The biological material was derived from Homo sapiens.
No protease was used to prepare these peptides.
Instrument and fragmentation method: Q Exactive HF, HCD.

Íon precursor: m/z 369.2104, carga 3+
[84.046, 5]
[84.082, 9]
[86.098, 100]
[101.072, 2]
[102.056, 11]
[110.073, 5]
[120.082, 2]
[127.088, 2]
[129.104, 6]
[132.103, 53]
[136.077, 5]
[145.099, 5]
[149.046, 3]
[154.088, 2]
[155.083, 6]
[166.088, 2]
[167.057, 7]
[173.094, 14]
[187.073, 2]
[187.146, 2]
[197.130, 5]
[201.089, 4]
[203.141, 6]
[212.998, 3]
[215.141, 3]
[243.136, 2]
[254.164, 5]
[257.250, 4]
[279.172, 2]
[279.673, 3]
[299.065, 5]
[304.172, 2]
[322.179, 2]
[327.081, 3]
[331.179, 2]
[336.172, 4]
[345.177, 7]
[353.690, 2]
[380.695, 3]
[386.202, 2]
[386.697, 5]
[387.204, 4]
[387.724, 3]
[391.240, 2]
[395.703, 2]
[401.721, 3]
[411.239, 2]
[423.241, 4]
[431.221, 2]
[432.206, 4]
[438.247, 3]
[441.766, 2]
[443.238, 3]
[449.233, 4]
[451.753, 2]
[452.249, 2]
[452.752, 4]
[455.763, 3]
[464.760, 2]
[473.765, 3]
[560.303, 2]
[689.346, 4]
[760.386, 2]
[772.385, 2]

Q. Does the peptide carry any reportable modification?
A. Yes. To report: oxidation on M2.

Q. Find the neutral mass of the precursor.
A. The expression (m/z − 1.00728) × 3 evaluates to 1104.609 Da.

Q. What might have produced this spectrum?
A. RM[Oxidation]QKEITAL, 0.99

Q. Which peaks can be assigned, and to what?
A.
84.046: immonium E-H2O
84.082: immonium K-NH3
86.098: immonium L/I
101.072: immonium Q
102.056: immonium E
132.103: y(1)
145.099: internal TA-CO
155.083: internal TA-H2O
173.094: internal TA
187.146: internal IT-CO
197.130: internal IT-H2O
203.141: y(2)
215.141: internal IT
243.136: internal EI
336.172: b(5)-H2O++
345.177: b(5)++
386.202: internal QKE
401.721: b(6)++
432.206: b(3)
443.238: b(7)-H2O++
452.249: b(7)++
560.303: b(4)
689.346: b(5)

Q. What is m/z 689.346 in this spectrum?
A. It is b(5) at m/z 689.346: the first 5 residues (RMQKE), charge 1+.

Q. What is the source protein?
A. Actin, cytoplasmic 2 (ACTG1, P63261), residues 312 to 320; the same sequence is also encoded elsewhere (other genes: 6).

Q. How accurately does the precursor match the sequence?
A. m/z calculated: 369.2060. Resulting error: +12.0 ppm.

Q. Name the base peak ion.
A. At m/z 86.098 the ion is immonium L/I, which denotes the immonium ion of leucine or isoleucine.